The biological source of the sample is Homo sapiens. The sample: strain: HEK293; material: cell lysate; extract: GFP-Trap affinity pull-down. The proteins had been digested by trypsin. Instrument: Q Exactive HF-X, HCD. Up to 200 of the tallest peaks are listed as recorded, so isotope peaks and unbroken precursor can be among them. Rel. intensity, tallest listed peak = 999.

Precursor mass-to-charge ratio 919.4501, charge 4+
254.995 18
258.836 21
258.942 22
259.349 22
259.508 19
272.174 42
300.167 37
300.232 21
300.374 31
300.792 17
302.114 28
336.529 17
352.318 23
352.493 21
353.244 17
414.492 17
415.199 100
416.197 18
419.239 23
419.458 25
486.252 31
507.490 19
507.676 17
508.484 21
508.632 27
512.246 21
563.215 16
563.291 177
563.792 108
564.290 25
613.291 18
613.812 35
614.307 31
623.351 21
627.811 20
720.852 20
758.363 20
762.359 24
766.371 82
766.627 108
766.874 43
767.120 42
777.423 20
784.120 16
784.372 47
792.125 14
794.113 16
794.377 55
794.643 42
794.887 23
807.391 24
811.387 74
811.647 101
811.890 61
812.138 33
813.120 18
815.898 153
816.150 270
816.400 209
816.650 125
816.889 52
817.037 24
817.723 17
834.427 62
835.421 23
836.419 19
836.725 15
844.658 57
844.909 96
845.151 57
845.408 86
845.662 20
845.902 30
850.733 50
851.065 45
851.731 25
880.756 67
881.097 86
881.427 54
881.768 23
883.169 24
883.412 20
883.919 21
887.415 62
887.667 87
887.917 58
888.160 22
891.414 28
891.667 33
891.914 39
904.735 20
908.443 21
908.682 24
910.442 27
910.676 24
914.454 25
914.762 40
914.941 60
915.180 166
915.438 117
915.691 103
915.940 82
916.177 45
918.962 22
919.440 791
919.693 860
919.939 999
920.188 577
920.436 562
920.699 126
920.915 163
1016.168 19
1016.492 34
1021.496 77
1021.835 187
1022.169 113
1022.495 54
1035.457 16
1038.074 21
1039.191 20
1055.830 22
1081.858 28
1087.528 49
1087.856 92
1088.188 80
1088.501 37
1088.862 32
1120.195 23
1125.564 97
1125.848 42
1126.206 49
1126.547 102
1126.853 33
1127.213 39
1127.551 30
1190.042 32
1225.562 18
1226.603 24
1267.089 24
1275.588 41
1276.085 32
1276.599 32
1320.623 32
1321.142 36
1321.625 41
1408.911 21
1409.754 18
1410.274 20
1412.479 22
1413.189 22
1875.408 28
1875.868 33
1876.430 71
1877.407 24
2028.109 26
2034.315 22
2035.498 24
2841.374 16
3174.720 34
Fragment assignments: [(777.423, "y8"), (834.427, "y9 +G"), (486.252, "y10^2+ +H"), (1125.564, "y12 +PG"), (563.291, "y12^2+"), (1226.603, "y13 +T"), (613.812, "y13^2+"), (758.363, "y24^3+"), (1320.623, "y29^2+"), (880.756, "y29^3+"), (914.454, "y30^3+ +T"), (1021.496, "y33^3+ +PSH"), (1087.528, "y35^3+ +PT"), (815.898, "y35^4+"), (1125.848, "y36^3+ +D"), (300.167, "b2 +IW"), (415.199, "b3 +D"), (512.246, "b4 +P"), (613.291, "b5 +T"), (817.037, "b25^3+"), (1275.588, "b26^2+ +T"), (850.733, "b26^3+"), (2841.374, "b29 +PGH"), (1035.457, "b21-NH3^2+"), (1267.089, "b26-NH3^2+"), (272.174, "a2"), (914.941, "precursor-H2O^4+"), (915.180, "precursor-NH3^4+"), (919.440, "precursor^4+"), (563.792, "y12^2+ isotope"), (564.290, "y12^2+ 2nd isotope"), (614.307, "y13^2+ isotope"), (816.150, "y35^4+ isotope"), (816.400, "y35^4+ 2nd isotope"), (816.650, "y35^4+ 3rd isotope"), (851.065, "b26^3+ isotope"), (881.097, "y29^3+ isotope"), (881.427, "y29^3+ 2nd isotope"), (881.768, "y29^3+ 3rd isotope"), (915.438, "precursor-NH3^4+ isotope"), (915.691, "precursor-NH3^4+ 2nd isotope"), (915.940, "precursor-NH3^4+ 3rd isotope"), (919.693, "precursor^4+ isotope"), (919.939, "precursor^4+ 2nd isotope"), (920.188, "precursor^4+ 3rd isotope"), (1021.835, "y33^3+ isotope"), (1022.169, "y33^3+ 2nd isotope"), (1087.856, "y35^3+ isotope"), (1088.188, "y35^3+ 2nd isotope"), (1276.085, "b26^2+ isotope")]
Proposed peptides:
1) IWDPTPSHTPAGAATPGRGDTPGHATPGHGGATSSARK, probability 0.90
Theoretical neutral mass: 3673.7734 Da
Mass error: -0.6 ppm
Share of listed intensity explained: 60%
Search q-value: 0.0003
Protein match: Splicing factor 3B subunit 1 (SF3B1, O75533)
Residues: 253-290
Precursor neutral mass: 3673.771 Da
Order taken from the database: I1-W2, P6-H8, P10-A14, T15-A25, P27-G28, G31-K38